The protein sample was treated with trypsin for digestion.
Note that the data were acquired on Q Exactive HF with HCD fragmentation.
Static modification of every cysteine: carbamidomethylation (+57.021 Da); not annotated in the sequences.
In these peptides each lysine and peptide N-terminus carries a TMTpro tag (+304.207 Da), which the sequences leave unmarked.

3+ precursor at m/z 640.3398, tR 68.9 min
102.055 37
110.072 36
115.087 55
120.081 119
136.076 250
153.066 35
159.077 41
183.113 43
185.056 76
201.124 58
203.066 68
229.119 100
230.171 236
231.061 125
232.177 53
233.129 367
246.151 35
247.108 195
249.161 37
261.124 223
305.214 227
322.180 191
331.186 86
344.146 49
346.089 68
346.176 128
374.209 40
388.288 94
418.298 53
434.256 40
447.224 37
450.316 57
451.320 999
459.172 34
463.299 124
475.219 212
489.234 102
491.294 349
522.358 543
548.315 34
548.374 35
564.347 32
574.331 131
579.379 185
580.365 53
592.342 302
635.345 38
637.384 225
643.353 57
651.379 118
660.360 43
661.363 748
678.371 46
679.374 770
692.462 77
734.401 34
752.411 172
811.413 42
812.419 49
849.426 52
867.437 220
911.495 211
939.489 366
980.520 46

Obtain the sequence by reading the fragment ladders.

The precursor, m/z 640.3398 with charge state 3+, has neutral mass 1917.998 Da.

y series, read from the C-terminus, starting from water plus a proton (19.018):
y1 451.320: +432.302 = K(+304.21)
y2 522.358: +71.038 = A
y3 637.384: +115.026 = D
y4 752.411: +115.027 = D
y5 867.437: +115.026 = D
y6 980.520: +113.083 = L/I
Spacing between the final y ion and MH+: 938.48 = a gap of unknown composition

b series | from N-terminus | start H+ (1.007):
b1 491.294: +490.287 = W with the terminal +304.21
b2 592.342: +101.048 = T
b3 679.374: +87.032 = S
b5 939.489: +260.115 = perhaps L/I + M(+15.99), or P + Y (order unknown)

The steps fix WTS<gap 260.115>LDDDAK, where a mass stands for residues that they leave open. I and L are not distinguished.

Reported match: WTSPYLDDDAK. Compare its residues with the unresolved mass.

260.115 Da is PY, whose residues add up to 260.116.
Total: 1917.997 Da calculated, 1917.998 Da from the precursor.

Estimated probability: 99%
Ions assigned:
ion	m/z
imm(Y)	136.076
internal-LD-CO	201.124
internal-DD-CO	203.066
internal-LD	229.119
internal-DD	231.061
internal-PY-CO	233.129
internal-PY	261.124
tag ion	305.214
internal-LDD	344.146
internal-DDD	346.089
internal-PYL	374.209
y1	451.320
internal-LDDD	459.172
a1	463.299
internal-PYLD	489.234
b1	491.294
y2	522.358
a2	564.347
b2-H2O	574.331
b2	592.342
y3	637.384
a3	651.379
b3-H2O	661.363
b3	679.374
y4-H2O	734.401
y4	752.411
y5-H2O	849.426
y5	867.437
a5	911.495
b5	939.489
y6	980.520